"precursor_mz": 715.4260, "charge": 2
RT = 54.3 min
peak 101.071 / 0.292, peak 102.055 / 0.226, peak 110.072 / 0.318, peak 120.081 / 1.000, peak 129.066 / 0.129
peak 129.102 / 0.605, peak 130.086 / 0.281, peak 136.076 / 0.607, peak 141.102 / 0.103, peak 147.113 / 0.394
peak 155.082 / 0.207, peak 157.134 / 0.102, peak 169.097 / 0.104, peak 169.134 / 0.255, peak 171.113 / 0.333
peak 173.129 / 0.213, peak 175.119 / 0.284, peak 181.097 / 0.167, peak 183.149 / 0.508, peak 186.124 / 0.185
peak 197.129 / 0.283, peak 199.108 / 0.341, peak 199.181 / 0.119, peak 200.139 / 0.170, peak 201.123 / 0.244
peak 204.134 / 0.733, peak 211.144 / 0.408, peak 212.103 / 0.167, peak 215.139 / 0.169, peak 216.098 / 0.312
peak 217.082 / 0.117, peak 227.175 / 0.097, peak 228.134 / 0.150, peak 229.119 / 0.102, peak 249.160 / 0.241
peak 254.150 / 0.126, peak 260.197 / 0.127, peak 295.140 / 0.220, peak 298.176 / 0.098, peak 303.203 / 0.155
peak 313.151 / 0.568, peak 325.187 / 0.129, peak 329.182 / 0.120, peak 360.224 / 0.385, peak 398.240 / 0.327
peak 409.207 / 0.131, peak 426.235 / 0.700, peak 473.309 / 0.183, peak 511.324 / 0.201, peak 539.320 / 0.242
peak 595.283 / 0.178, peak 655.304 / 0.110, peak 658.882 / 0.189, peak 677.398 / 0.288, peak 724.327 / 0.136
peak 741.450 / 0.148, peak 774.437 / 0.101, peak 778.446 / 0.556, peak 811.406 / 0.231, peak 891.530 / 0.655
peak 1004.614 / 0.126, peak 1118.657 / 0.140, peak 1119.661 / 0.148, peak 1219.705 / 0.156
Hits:
1. IPTNIITGFLGVGK, secure
Monoisotopic mass: 1428.8341 Da; Explained intensity: 70%; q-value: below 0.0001; Measured neutral mass: 1428.837 Da; Stretches of unproven order: G8-F9
Ion assignments: 120.081 (Imm-F) | 204.134 (y2) | 426.235 (b4) | 891.530 (y9) | 129.102 (y1-H2O) | 313.151 (internal PTN) | 778.446 (y8) | 183.149 (a2) | 211.144 (b2) | 147.113 (y1) | 360.224 (y4) | 199.108 (internal PT) | 171.113 (internal LG) | 398.240 (a4) | 216.098 (internal TN) | 677.398 (y7) | 197.129 (internal IT-H2O) | 130.086 (y1-NH3) | 539.320 (b5) | 295.140 (internal PTN-H2O) | 511.324 (a5) | 658.882 (y13++) | 186.124 (y2-H2O) | 473.309 (y5) | 200.139 (internal NI-CO) | 215.139 (internal IT) | 181.097 (internal PT-H2O) | 1219.705 (y12) | 303.203 (y3) | 228.134 (internal NI) | 1119.661 (y11 isotope) | 1118.657 (y11) | 409.207 (b4-NH3) | 1004.614 (y10) | 329.182 (internal TNI) | 199.181 (internal II-CO) | 227.175 (internal II)

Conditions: The sample comes from Aliivibrio salmonicida LFI1238. The sample: strain: LFI1238; medium: minimal medium with 1% beta-chitin as sole carbon source; time: mid-exponential phase. Digestion of the proteins employed trypsin. These are HCD spectra acquired on Q Exactive.